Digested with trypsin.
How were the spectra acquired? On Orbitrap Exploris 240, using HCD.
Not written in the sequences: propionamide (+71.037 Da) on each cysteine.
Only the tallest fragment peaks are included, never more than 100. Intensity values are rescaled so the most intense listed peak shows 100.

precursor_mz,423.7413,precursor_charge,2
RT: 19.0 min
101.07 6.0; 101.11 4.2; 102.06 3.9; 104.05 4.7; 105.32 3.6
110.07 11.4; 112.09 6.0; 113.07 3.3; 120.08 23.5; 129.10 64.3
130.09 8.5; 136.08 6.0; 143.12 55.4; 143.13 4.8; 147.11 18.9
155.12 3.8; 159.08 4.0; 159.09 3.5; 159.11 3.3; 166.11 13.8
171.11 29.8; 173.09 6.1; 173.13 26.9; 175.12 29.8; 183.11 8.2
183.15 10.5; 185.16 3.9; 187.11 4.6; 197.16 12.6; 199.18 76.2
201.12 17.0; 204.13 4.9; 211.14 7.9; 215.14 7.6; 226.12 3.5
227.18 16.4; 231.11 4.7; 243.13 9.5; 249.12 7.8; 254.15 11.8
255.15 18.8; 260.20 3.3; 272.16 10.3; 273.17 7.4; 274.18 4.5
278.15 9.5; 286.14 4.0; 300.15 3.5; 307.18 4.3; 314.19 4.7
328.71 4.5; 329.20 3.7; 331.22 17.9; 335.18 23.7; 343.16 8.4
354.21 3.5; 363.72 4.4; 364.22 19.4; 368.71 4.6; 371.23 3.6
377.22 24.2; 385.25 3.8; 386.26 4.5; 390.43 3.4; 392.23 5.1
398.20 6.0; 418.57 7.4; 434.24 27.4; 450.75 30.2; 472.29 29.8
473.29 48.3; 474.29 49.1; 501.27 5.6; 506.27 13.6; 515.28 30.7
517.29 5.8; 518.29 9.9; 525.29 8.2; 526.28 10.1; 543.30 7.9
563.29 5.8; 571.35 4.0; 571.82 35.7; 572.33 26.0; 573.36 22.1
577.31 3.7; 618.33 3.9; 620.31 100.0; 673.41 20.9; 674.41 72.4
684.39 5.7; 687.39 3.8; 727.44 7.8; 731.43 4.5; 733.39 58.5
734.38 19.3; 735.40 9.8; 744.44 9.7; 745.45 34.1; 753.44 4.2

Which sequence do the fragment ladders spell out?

The precursor at m/z 423.7413, charge 2+, has a neutral mass of 845.468 Da.

From a start of water plus a proton (19.018), the y ions read from the C-terminal end:
y1 147.11: +128.09 = K
y2 278.15: +131.04 = M
y3 335.18: +57.03 = G
y4 434.24: +99.06 = V
y5 563.29: +129.05 = E
y6 620.31: +57.02 = G
y7 733.39: +113.08 = L/I
From: last y ion; to: whole peptide (MH+); difference: 113.09 = L/I

The peptide ILGEVGMK is the match, with a theoretical mass of 845.468 Da. Note that the steps do not separate L from I.

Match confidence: 0.99
Peaks accounted for: 101.11 (K immonium), 102.06 (E immonium), 104.05 (M immonium), 129.10 (y1-H2O), 130.09 (y1-NH3), 147.11 (y1), 199.18 (a2), 227.18 (b2), 278.15 (y2), 286.14 (int GEV), 300.15 (int LGE), 335.18 (y3), 343.16 (int GEVG), 434.24 (y4), 563.29 (y5), 620.31 (y6), 733.39 (y7)